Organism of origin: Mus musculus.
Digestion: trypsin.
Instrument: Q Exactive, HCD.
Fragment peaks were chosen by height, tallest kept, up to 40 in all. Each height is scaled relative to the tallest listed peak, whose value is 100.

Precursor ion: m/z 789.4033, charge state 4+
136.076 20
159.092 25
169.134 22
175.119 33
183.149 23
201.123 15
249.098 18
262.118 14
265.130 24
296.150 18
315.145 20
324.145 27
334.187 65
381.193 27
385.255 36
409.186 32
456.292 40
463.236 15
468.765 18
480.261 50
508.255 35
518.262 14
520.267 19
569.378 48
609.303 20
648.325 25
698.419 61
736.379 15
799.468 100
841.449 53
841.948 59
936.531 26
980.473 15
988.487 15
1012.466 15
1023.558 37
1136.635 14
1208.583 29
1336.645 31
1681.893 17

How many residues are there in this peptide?
A total of 27 residues.

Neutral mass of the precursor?
3153.584 Da, obtained as 4 × (m/z − 1.00728).

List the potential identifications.
PVHWQFGQLDQHPIDGYLSHTELAPLR (confidence 0.99)

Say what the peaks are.
y7+	799.468
b3+	334.187
y6+	698.419
y15++ iso1	841.948
y15++	841.449
y5+	569.378
y4+	456.292
y9+	1023.558
y3+	385.255
y1+	175.119
b11+	1336.645
b10+	1208.583
internal HW	324.145
y8+	936.531
immonium W	159.092
b5+	648.325
a2+	169.134
internal WQ	315.145
immonium Y	136.076
b4+	520.267
y8++	468.765
internal HW-CO	296.150
y15+	1681.893
y13++	736.379
internal LS	201.123
b8+	980.473
y10+	1136.635

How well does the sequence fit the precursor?
Compared with the calculated m/z (789.4019), the error amounts to +1.8 ppm.

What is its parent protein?
SPARC (Sparc, P07214), residues 229 to 255.